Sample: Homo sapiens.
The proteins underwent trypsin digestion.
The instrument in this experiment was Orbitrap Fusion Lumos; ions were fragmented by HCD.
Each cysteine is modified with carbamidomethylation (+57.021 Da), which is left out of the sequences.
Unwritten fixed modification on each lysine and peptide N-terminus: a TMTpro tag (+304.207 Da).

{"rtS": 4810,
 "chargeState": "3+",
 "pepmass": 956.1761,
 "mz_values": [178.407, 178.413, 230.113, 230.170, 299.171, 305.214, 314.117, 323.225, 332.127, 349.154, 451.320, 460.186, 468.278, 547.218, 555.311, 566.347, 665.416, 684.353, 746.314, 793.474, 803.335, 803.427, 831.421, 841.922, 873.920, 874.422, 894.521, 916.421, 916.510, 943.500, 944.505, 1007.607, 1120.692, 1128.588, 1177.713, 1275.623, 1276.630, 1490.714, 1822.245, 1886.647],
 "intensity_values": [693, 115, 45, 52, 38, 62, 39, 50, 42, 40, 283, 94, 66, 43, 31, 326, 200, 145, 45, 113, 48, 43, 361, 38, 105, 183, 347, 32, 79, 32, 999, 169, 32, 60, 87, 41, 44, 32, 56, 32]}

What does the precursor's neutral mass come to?
First m/z − 1.00728, then × 3: 2865.506 Da.

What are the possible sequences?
{"YSEFLPSM[Oxidation]QSAQGLITQVDK": "99%"}

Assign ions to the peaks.
230.113: internal-TQ
299.171: internal-QGL
305.214: whole tag
314.117: internal-PSM[Oxidation]-H2O
332.127: internal-PSM[Oxidation]
451.320: y1
460.186: internal-PSM[Oxidation]Q
468.278: b1
547.218: internal-PSM[Oxidation]QS
555.311: b2
566.347: y2
665.416: y3
684.353: b3
793.474: y4
803.427: a4
831.421: b4
894.521: y5
916.510: a5
944.505: b5
1007.607: y6
1120.692: y7
1128.588: b7
1177.713: y8
1275.623: b8
1276.630: b8 13C
1490.714: b10